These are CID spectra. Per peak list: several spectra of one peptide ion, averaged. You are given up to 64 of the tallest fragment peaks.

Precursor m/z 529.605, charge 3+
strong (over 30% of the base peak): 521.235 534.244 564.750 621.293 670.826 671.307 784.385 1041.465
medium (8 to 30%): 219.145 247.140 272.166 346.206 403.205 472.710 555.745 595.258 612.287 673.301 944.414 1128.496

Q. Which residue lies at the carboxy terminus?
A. Arginine, R.

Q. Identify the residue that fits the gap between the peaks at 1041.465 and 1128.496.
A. Peak-to-peak difference 87.031; matches serine (S), residue mass 87.032.

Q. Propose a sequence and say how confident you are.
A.
#1 FVVLSPC[Carbamidomethyl]LHMMPR (99%)

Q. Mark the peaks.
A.
y2: 272.166
y3: 403.205
y4: 534.244
y5: 671.307
y6: 784.385
y7: 944.414
y7^2: 472.710
y8: 1041.465
y8^2: 521.235
y9: 1128.496
y9^2: 564.750
y10^2: 621.293
y11^2: 670.826
b2: 247.140
b3: 346.206
y9-18^2: 555.745
y10-18^2: 612.287
a2: 219.145

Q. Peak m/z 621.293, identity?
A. Ion: y10^2. m/z: 621.293. Corresponds to the last 10 residues (LSPCLHMMPR), charge 2+.